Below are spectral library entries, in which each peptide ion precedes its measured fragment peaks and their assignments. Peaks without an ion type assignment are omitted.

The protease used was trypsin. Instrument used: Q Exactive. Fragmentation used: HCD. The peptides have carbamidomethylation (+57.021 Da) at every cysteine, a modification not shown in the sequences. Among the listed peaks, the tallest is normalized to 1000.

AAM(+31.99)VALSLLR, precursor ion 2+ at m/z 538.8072
86.097:1000 = immonium L/I; 115.087:99 = a2; 143.081:83 = b2; 143.118:78 = int(VA-CO); 171.113:55 = int(VA); 173.128:161 = int(LS-CO);
175.119:196 = y1; 201.123:129 = int(LS); 288.202:70 = y2; 306.112:224 = b3; 488.318:78 = y4; 601.404:104 = y5;
672.439:233 = y6; 771.509:96 = y7; 934.538:62 = y8
Confidence: 90%

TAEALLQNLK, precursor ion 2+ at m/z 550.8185
84.045:150 = immonium E-H2O; 84.081:143 = immonium K-NH3; 86.097:1000 = immonium L/I; 101.071:165 = immonium Q; 102.055:160 = immonium E; 129.102:202 = y1-H2O;
130.086:113 = y1-NH3; 145.097:486 = a2; 147.113:186 = y1; 173.092:512 = b2; 201.086:116 = int(AE); 302.136:150 = b3;
373.171:93 = b4; 502.301:110 = y4; 615.382:234 = y5; 728.466:184 = y6; 799.504:228 = y7; 928.544:210 = y8
Confidence: 99%